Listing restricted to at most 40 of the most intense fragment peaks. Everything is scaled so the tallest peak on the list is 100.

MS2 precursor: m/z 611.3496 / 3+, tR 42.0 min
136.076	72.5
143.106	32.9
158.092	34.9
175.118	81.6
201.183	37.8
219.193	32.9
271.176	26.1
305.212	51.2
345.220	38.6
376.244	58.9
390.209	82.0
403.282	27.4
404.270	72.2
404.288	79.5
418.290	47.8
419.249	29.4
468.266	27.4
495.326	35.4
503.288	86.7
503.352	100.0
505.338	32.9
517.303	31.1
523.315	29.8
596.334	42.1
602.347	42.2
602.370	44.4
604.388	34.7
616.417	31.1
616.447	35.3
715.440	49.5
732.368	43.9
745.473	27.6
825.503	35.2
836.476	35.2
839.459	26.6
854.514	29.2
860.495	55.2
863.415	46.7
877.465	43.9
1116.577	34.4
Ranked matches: {"[iTRAQ8plex]-VVIEDEQLVLGASR": "high"}
PTMs: an iTRAQ 8-plex tag on the N-terminus; Chemical formula: C73[13C]7H138N21[15N]O26; Mass error: -4.8 ppm; Intensity explained: 40%; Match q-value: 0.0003; From protein: Toll-like receptor 9 (TWF2, A0ABI8A3K9); Species: Felis catus; Stretches of unproven order: I3-E4, E6-Q7, G11-S13
What each peak is:
136.076	72.5 (?)
143.106	32.9 (?)
158.092	34.9 (y1-17)
175.118	81.6 (y1)
201.183	37.8 (?)
219.193	32.9 (?)
271.176	26.1 (?)
305.212	51.2 (intact tag)
345.220	38.6 (?)
376.244	58.9 (?)
390.209	82.0 (y4)
403.282	27.4 (?)
404.270	72.2 (?)
404.288	79.5 (b1)
418.290	47.8 (?)
419.249	29.4 (?)
468.266	27.4 (?)
495.326	35.4 (?)
503.288	86.7 (y5)
503.352	100.0 (b2)
505.338	32.9 (?)
517.303	31.1 (?)
523.315	29.8 (?)
596.334	42.1 (?)
602.347	42.2 (?)
602.370	44.4 (y6)
604.388	34.7 (?)
616.417	31.1 (?)
616.447	35.3 (?)
715.440	49.5 (y7)
732.368	43.9 (?)
745.473	27.6 (b4)
825.503	35.2 (y8-18)
836.476	35.2 (?)
839.459	26.6 (?)
854.514	29.2 (?)
860.495	55.2 (b5)
863.415	46.7 (?)
877.465	43.9 (?)
1116.577	34.4 (?)

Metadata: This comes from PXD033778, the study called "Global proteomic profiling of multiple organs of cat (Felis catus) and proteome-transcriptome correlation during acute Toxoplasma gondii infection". This one is from Felis catus. Sample details: time: 7 days post-infection. Digestion was done with trypsin. Acquired on TripleTOF 5600.